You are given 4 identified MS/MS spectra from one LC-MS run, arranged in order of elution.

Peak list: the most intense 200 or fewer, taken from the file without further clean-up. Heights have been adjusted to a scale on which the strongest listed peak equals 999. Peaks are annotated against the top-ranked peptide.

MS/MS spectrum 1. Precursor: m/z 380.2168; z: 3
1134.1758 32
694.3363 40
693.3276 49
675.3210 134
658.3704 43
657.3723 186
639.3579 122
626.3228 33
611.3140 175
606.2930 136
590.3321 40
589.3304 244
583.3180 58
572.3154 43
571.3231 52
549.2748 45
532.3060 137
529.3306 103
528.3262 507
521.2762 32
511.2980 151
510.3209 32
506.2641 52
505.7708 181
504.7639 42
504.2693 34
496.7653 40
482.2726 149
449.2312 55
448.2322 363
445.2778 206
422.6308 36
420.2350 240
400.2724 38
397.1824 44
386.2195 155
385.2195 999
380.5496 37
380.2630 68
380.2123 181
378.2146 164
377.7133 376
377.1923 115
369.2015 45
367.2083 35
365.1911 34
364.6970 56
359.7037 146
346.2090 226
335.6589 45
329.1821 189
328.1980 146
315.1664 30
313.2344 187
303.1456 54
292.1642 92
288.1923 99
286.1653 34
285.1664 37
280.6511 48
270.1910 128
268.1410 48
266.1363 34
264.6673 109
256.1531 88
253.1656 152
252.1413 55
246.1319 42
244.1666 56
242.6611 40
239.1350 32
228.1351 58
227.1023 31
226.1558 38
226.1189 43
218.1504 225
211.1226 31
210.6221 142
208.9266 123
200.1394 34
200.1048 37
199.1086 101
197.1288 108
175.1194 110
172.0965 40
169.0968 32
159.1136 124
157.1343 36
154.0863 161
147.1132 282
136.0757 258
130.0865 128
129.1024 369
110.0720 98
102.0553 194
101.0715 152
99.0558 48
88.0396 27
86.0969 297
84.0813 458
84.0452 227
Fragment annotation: y1 +K = 147.1132 | y2 +P = 244.1666 | y3 +R = 400.2724 | y4 +Q = 528.3262 | y4^2 = 264.6673 | y5 +E = 657.3723 | y5^2 = 329.1821 | y6^2 +P = 377.7133 | b2 +LR = 270.1910 | b3 +D = 385.2195 | b4 +P = 482.2726 | b5 +E = 611.3140 | b7^2 +QR = 448.2322 | b8^2 +P = 496.7653 | y1-H2O = 129.1024 | y1-NH3 = 130.0865 | y2-H2O = 226.1558 | y4-NH3 = 511.2980 | y4-NH3^2 = 256.1531 | y5-H2O = 639.3579 | y6-NH3^2 = 369.2015 | y8-H2O^2 = 504.2693 | y8-NH3^2 = 504.7639 | b2-NH3 = 253.1656 | b3-H2O = 367.2083 | a5 = 583.3180 | PE-CO internal = 199.1086 | PE internal = 227.1023 | QR internal = 285.1664 | Imm-E-H2O = 84.0452 | Imm-K-NH3 = 84.0813 | Imm-L/I = 86.0969 | Imm-D = 88.0396 | Imm-Q = 101.0715 | Imm-E = 102.0553 | y6^2+i = 378.2146 | b3+i = 386.2195 | y4+i = 529.3306 | y5+i = 658.3704
Best match: LRDPEQRPK
Posterior probability: 0.99
Explained intensity: 56%; Bonds covered: 7 of 8
Further peaks fit a co-eluting peptide: YRGATGSVQAK/3 at m/z 379.87, with y2 = 218.1504 | y3 = 346.2090 | b3 = 377.1923 | y4 = 445.2778 | y5 = 532.3060 | b5 = 549.2748 | y6 = 589.3304 | b7 = 693.3276

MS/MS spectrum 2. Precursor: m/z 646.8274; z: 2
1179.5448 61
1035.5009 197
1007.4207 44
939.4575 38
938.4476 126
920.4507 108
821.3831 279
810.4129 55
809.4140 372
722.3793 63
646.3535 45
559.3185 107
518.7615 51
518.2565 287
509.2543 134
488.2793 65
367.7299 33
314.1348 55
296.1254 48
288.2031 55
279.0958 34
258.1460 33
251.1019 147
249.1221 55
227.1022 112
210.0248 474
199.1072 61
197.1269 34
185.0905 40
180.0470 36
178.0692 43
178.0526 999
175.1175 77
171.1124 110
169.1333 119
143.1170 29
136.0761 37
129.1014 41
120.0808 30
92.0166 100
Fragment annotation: y1 +R = 175.1175 | y2 +L = 288.2031 | y4 +AE = 488.2793 | y5 +A = 559.3185 | y6 +Y = 722.3793 | y7 +S = 809.4140 | y8 +E = 938.4476 | y9 +P = 1035.5009 | y9^2 = 518.2565 | y11 +GS = 1179.5448 | b2 +LG = 171.1124 | b3 +S = 258.1460 | y8-H2O = 920.4507 | y9-H2O^2 = 509.2543 | a2 = 143.1170 | SP internal = 185.0905 | PE-CO internal = 199.1072 | PE internal = 227.1022 | SY internal = 251.1019 | SPE internal = 314.1348 | Imm-Y = 136.0761 | y9^2+i = 518.7615 | y7+i = 810.4129 | y8+i = 939.4575
Best match: LGSPESYAAELR
Posterior probability: 0.99
Explained intensity: 50%; Bonds covered: 10 of 11

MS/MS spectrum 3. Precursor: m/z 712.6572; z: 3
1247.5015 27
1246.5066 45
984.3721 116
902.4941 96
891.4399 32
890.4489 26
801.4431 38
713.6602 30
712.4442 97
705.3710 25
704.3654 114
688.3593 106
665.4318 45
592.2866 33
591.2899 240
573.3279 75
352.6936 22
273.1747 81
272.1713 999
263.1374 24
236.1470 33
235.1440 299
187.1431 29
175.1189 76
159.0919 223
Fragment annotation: y1 +R = 175.1189 | y2 +P = 272.1713 | y5 +GFD = 591.2899 | y6 +I = 704.3654 | y6^2 = 352.6936 | y7 +W = 890.4489 | b2 +YV = 263.1374 | b11 = 1246.5066 | a2 = 235.1440 | Imm-W = 159.0919 | a2+i = 236.1470 | y2+i = 273.1747 | y6+i = 705.3710 | b11+i = 1247.5015
Best match: YVPNHAGDNYDWIGFDPR
Posterior probability: 0.90
Explained intensity: 76%; Bonds covered: 6 of 17

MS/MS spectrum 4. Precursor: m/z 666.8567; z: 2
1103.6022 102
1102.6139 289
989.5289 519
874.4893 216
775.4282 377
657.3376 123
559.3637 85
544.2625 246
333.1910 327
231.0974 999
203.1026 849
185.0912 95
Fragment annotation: y2 +WK = 333.1910 | y4 +LI = 559.3637 | y6 +TD = 775.4282 | y8 +DV = 989.5289 | y9 +I = 1102.6139 | b2 +TE = 231.0974 | a2 = 203.1026
Best match: TEIDVTDLIWK
Posterior probability: 0.99
Explained intensity: 82%; Bonds covered: 5 of 10

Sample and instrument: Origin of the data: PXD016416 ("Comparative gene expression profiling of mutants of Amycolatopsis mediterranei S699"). Species sampled: Amycolatopsis mediterranei S699. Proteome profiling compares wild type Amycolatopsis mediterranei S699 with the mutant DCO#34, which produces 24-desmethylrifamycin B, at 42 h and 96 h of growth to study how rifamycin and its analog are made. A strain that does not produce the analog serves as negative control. Experimental condition: material: cells. For digestion, trypsin was used. Measured on Q Exactive.